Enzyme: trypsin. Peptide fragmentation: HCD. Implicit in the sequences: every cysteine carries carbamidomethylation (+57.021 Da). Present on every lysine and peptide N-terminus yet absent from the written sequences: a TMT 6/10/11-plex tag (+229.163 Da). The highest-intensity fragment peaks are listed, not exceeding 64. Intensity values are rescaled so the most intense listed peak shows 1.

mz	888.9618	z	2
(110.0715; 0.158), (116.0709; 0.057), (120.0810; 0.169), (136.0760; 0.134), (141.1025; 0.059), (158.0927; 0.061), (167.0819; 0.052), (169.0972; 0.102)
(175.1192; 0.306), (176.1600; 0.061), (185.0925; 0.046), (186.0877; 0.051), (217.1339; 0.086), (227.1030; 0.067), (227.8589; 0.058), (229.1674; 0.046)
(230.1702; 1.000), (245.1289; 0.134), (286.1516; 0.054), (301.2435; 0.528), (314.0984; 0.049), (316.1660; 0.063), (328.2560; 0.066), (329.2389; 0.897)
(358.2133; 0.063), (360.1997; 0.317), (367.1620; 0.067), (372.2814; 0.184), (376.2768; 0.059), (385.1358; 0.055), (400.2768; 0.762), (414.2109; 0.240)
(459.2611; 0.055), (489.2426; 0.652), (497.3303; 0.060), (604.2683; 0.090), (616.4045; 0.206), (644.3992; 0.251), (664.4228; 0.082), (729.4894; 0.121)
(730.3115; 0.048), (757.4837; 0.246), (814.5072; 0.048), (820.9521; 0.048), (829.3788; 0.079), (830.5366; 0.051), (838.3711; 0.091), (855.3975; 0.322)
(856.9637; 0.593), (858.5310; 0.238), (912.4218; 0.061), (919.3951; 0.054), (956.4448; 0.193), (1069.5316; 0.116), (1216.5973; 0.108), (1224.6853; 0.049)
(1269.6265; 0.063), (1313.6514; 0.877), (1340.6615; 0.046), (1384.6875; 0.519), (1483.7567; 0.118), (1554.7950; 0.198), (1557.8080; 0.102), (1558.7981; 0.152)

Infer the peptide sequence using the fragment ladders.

Given a precursor m/z of 888.9618 and a charge of 2+, the neutral mass equals 1775.909 Da.

y series, C-terminal residue first, counted from water plus a proton (19.018):
y1 175.1192: +156.1014 = R
y3 360.1997: +185.0805 = a gap that fits A + N, or G + Q (order open)
y4 489.2426: +129.0429 = E
y5 604.2683: +115.0257 = D
y 919.3951: +315.1268 = a gap that fits E + W (order open)
End of the y ladder to MH+: 857.52 = a gap, left open

b fragments, read from the N-terminus, starting with one proton (1.007):
b1 329.2389: +328.2316 = V with the terminal +229.16
b2 400.2768: +71.0379 = A
b3 497.3303: +97.0535 = P
b4 644.3992: +147.0689 = F
b5 757.4837: +113.0845 = L/I
b6 858.5310: +101.0473 = T

These steps get as far as VAPFLT(315.1268 Da)DE(185.0805 Da)R, leaving the gaps open. Leu and Ile weigh the same, so both are written L.

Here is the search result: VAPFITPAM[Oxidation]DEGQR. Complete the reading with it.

315.1268 Da is PAM[Oxidation], whose residues add up to 315.125.
185.0805 Da is GQ, whose residues add up to 185.080.
Total: 1775.908 Da calculated, 1775.909 Da from the precursor.

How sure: 99%
Marked peaks:
y1 175.12
y3 360.20
y4 489.24
y5 604.27
y8 919.40
b1 329.24
b2 400.28
b3 497.33
b4 644.40
b5 757.48
b6 858.53
y1-NH3 158.09
y2-NH3 286.15
y8-CH4SO 855.40
y9-CH4SO 956.44
y10-CH4SO 1069.53
y11-CH4SO 1216.60
y12-CH4SO 1313.65
y13-CH4SO 1384.69
b10-CH4SO 1224.69
a1 301.24
a2 372.28
a4 616.40
a5 729.49
a6 830.54
precursor-CH4SO²⁺ 856.96
AP-CO internal 141.10
AP internal 169.10
GQ internal 186.09
PF-CO internal 217.13
PF internal 245.13
APF internal 316.17
PFI internal 358.21
PFIT internal 459.26
Imm-F 120.08
intact tag 230.17